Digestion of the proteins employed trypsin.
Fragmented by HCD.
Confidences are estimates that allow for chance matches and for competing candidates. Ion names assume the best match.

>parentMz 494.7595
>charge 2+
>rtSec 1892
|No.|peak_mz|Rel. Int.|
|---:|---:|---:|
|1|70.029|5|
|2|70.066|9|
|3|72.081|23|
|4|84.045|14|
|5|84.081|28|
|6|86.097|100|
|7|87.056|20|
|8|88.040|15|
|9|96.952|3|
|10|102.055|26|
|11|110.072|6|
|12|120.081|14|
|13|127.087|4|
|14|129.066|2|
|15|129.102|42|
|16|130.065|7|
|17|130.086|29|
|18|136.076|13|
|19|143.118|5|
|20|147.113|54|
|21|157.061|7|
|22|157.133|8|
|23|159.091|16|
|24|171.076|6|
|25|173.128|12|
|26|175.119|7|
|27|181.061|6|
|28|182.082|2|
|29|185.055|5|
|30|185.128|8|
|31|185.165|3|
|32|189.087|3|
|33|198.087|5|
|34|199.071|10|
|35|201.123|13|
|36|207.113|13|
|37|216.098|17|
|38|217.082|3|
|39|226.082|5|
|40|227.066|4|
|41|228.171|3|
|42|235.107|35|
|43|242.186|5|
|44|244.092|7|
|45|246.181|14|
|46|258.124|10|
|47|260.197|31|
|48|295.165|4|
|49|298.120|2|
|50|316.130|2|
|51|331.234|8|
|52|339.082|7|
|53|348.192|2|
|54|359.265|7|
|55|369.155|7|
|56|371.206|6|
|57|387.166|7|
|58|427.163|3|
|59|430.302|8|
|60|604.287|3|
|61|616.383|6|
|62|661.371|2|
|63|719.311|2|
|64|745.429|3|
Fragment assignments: 147.11 y1 +K, 246.18 y2 +V, 359.27 y3 +L, 430.30 y4 +A, 616.38 y5 +W, 745.43 y6 +E, 244.09 b2 +NE, 129.10 y1-H2O, 130.09 y1-NH3, 228.17 y2-H2O, 226.08 b2-H2O, 227.07 b2-NH3, 87.06 a1, 216.10 a2, 157.13 internal AL-CO, 185.13 internal AL, 258.12 internal WA, 298.12 internal EW-H2O, 316.13 internal EW, 369.16 internal EWA-H2O, 371.21 internal WAL, 387.17 internal EWA, 72.08 Imm-V, 84.05 Imm-E-H2O, 84.08 Imm-K-NH3, 86.10 Imm-L/I, 102.06 Imm-E, 159.09 Imm-W
Matches:
#1 NEEWALVK - confident
Mods: none; Theoretical neutral mass: 987.5025 Da; Explained intensity: 63%; Bond coverage: 6 of 7; Precursor neutral mass: 987.504 Da